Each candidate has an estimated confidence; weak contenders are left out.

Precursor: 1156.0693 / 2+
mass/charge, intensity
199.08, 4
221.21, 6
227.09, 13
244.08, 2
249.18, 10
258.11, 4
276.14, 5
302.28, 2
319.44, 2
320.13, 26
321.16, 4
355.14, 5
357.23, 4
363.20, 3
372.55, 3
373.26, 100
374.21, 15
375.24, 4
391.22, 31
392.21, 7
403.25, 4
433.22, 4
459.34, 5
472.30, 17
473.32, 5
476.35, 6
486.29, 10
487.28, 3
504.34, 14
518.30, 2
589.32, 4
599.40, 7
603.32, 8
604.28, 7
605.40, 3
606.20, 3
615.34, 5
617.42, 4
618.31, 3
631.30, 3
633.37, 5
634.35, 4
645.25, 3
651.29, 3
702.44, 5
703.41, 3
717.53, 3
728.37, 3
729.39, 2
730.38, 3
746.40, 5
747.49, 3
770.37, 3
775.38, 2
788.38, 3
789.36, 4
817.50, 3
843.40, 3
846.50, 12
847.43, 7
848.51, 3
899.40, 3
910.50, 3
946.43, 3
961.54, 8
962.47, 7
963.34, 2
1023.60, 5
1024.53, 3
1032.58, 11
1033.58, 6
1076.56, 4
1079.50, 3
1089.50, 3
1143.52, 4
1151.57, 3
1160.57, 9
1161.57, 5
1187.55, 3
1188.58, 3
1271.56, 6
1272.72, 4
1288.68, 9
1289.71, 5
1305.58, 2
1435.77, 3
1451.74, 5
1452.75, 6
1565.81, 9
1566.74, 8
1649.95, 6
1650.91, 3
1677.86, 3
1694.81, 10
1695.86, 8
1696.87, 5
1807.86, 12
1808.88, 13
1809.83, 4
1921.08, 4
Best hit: TFAAILENYQQADGSVMVPEK
Est. probability: 0.99
Calculated mass: 2310.1202 Da | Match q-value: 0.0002 | Observed mass: 2310.124 Da | Residues the ladder does not order: T1-F2, E20-K21
Annotation:
m/z 276.14: y2 +EK
m/z 373.26: y3 +P
m/z 472.30: y4 +V
m/z 603.32: y5 +M
m/z 702.44: y6 +V
m/z 789.36: y7 +S
m/z 846.50: y8 +G
m/z 961.54: y9 +D
m/z 1032.58: y10 +A
m/z 1160.57: y11 +Q
m/z 1288.68: y12 +Q
m/z 1451.74: y13 +Y
m/z 1565.81: y14 +N
m/z 1694.81: y15 +E
m/z 1807.86: y16 +L
m/z 249.18: b2 +TF
m/z 320.13: b3 +A
m/z 391.22: b4 +A
m/z 504.34: b5 +I
m/z 617.42: b6 +L
m/z 746.40: b7 +E
m/z 1023.60: b9 +NY
m/z 1151.57: b10 +Q
m/z 258.11: y2-H2O
m/z 1143.52: y11-NH3
m/z 1271.56: y12-NH3
m/z 1677.86: y15-NH3
m/z 302.28: b3-H2O
m/z 486.29: b5-H2O
m/z 599.40: b6-H2O
m/z 728.37: b7-H2O
m/z 843.40: b8-NH3
m/z 221.21: a2
m/z 363.20: a4
m/z 476.35: a5
m/z 589.32: a6
m/z 374.21: y3 isotope
m/z 392.21: b4 isotope
m/z 473.32: y4 isotope
m/z 847.43: y8 isotope
m/z 1024.53: b9 isotope
m/z 1033.58: y10 isotope
m/z 1161.57: y11 isotope
m/z 1272.72: y12-NH3 isotope
m/z 1289.71: y12 isotope
m/z 1452.75: y13 isotope
m/z 1566.74: y14 isotope
m/z 1695.86: y15 isotope
m/z 1808.88: y16 isotope

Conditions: The digest was prepared with trypsin. The peptide ions were fragmented by HCD; the mass spectrometer was Orbitrap Fusion Lumos. Fragment m/z values are accurate only to about 0.5.